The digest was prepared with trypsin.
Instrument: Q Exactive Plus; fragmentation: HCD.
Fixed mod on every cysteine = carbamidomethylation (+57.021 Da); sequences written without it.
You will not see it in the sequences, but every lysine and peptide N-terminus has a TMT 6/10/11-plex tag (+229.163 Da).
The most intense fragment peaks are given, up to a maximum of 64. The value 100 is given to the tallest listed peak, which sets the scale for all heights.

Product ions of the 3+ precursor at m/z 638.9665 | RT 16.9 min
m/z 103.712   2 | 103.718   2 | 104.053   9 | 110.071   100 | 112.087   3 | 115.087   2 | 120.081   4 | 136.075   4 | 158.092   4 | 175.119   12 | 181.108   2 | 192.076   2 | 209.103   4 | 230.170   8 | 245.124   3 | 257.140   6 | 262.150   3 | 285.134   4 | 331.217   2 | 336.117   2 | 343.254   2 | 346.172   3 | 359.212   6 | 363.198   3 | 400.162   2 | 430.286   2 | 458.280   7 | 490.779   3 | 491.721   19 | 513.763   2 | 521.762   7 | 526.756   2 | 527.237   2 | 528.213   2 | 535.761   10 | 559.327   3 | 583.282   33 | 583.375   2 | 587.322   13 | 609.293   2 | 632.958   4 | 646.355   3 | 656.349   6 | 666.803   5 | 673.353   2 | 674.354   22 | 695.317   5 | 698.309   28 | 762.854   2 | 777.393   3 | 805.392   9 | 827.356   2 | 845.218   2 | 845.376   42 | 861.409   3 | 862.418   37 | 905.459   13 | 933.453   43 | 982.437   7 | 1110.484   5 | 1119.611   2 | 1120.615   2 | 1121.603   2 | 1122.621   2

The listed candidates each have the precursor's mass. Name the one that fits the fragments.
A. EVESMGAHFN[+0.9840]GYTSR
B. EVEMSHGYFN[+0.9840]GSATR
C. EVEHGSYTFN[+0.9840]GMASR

EVESMGAHFN[+0.9840]GYTSR, labeled A. How many b and y ions does each candidate match? 21 for A, 6 for B and 5 for C.

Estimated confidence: 99%
Assigned peaks:
* 110.07 = Imm-H
* 933.45 = b7
* 845.38 = y7
* 862.42 = b6
* 583.28 = y5
* 698.31 = y6
* 674.35 = b4
* 491.72 = y8^2
* 905.46 = a7
* 587.32 = b3
* 175.12 = y1
* 535.76 = b8^2
* 104.05 = Imm-M
* 805.39 = b5
* 230.17 = cleaved tag
* 458.28 = b2
* 982.44 = y8
* 656.35 = b4-18
* 359.21 = b1
* 257.14 = HF-28 internal
* 695.32 = b11^2
* 666.80 = b10^2
* 1110.48 = y10
* 120.08 = Imm-F
* 158.09 = y1-17
* 136.08 = Imm-Y
* 209.10 = AH internal
* 632.96 = prec-18^3
* 285.13 = HF internal
* 346.17 = y3-17
* 559.33 = a3
* 363.20 = y3
* 646.36 = a4
* 245.12 = y2-17
* 262.15 = y2
* 112.09 = Imm-R-17
* 430.29 = a2
* 526.76 = b8-18^2
* 181.11 = AH-28 internal
* 527.24 = y9^2
* 609.29 = b9^2
* 400.16 = HFN[+0.9840] internal
* 331.22 = a1
* 336.12 = N[+0.9840]GY internal